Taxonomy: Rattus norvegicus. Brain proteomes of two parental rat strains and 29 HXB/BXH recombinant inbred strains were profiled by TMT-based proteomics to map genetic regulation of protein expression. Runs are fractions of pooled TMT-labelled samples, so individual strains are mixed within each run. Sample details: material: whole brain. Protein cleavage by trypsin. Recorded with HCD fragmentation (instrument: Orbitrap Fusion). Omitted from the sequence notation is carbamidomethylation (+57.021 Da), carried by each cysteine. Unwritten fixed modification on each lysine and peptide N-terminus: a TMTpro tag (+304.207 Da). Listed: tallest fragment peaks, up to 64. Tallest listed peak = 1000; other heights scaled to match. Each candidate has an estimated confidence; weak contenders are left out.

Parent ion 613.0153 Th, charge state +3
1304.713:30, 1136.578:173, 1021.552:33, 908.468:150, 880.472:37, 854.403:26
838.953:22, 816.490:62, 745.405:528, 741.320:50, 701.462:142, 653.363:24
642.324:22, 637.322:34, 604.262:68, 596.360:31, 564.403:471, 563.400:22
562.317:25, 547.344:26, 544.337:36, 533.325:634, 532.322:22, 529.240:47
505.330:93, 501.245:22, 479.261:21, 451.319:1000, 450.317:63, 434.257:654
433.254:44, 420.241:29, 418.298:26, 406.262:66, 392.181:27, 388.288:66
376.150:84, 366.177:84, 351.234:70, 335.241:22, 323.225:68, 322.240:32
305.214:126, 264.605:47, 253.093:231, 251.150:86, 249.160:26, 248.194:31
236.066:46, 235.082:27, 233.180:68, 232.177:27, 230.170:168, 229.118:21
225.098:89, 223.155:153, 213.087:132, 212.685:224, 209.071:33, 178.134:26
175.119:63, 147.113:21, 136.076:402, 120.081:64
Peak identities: imm. Y = 136.076 | PD internal = 213.087 | HI-CO internal = 223.155 | DH-CO internal = 225.098 | LD internal = 229.118 | HI internal = 251.150 | DH internal = 253.093 | intact tag = 305.214 | y3²⁺ = 351.234 | LDH internal = 366.177 | PDY internal = 376.150 | DYL internal = 392.181 | a1 = 406.262 | b1 = 434.257 | y1 = 451.319 | LDHI internal = 479.261 | a2 = 505.330 | YLDH internal = 529.240 | b2 = 533.325 | y2 = 564.403 | PDYLD internal = 604.262 | b8²⁺ = 637.322 | y3 = 701.462 | PDYLDH internal = 741.320 | b4 = 745.405 | y4 = 816.490 | a5 = 880.472 | b5 = 908.468 | b6 = 1021.552 | b7 = 1136.578 | y8 = 1304.713
Putative peptide: EVPDYLDHIK [firm]
Formula: C72[13C]14H135N15[15N]4O24; Precursor error: -2.1 ppm; Order not fixed by the main ion series: P3-D4